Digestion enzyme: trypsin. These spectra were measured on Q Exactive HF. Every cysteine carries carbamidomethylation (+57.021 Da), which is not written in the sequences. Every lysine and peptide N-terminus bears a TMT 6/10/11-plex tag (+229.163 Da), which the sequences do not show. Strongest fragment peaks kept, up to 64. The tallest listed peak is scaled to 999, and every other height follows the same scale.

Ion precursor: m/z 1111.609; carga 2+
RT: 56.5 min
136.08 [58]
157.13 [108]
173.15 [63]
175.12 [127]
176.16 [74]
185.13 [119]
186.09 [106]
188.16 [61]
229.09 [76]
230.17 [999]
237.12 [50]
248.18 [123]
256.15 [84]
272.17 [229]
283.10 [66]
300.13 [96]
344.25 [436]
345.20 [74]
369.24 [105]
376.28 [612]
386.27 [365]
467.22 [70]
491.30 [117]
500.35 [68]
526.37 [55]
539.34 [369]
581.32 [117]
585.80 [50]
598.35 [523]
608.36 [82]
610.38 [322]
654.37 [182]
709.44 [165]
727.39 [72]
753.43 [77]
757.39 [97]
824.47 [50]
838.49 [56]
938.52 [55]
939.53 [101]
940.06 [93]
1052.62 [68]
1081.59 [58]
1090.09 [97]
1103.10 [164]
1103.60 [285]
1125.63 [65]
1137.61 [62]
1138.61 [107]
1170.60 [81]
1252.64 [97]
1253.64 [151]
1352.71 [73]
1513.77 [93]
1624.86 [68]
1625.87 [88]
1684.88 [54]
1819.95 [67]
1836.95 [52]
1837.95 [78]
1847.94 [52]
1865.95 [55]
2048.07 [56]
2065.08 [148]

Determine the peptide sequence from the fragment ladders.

In neutral form, the 2+ precursor at m/z 1111.609 has a mass of 2221.203 Da.

y ions, from the C-terminus, starting at water plus a proton (19.018):
y1 376.28: +357.26 = K(+229.16)
y2 539.34: +163.06 = Y
y3 610.38: +71.04 = A
y4 709.44: +99.06 = V
y5 838.49: +129.05 = E
y6 939.53: +101.04 = T
y7 1052.62: +113.09 = L/I
y? 1624.86: +572.24 = a stretch of undetermined residues
y? 1836.95: +212.09 = a gap, perhaps D + P
The gap from the last y ion to the whole peptide (MH+) is 385.26, which corresponds to R with the terminal +229.16

Starting from a proton (1.007), the b series reads from the N-terminus:
b1 386.27: +385.26 = R with the terminal +229.16
b3 598.35: +212.08 = a gap, perhaps D + P
b4 727.39: +129.04 = E
b? 1170.60: +443.21 = a stretch of undetermined residues
b? 1513.77: +343.17 = a stretch of undetermined residues

From these steps alone: R(212.08 Da)E(443.21 Da)LTEVAYK. Mass does not tell L from I, so L stands for either.

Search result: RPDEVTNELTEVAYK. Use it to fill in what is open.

PD accounts for the 212.08 gap (calc. 212.080).
VTNE accounts for the 443.21 gap (calc. 443.202).
Peptide mass: 2221.200 Da (calculated).

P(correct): 0.99
Labelled peaks:
| m/z | ion |
|---|---|
| 376.28 | y1+ |
| 539.34 | y2+ |
| 610.38 | y3+ |
| 709.44 | y4+ |
| 838.49 | y5+ |
| 939.53 | y6+ |
| 1052.62 | y7+ |
| 1624.86 | y12+ |
| 1836.95 | y14+ |
| 386.27 | b1+ |
| 598.35 | b3+ |
| 727.39 | b4+ |
| 1170.60 | b8+ |
| 585.80 | b8++ |
| 1513.77 | b11+ |
| 757.39 | b11++ |
| 581.32 | b3-NH3+ |
| 1103.10 | prec-NH3++ |
| 136.08 | immonium Y |
| 230.17 | whole tag |
| 1103.60 | prec-NH3++ isotope |
| 1625.87 | y12+ isotope |
| 1837.95 | y14+ isotope |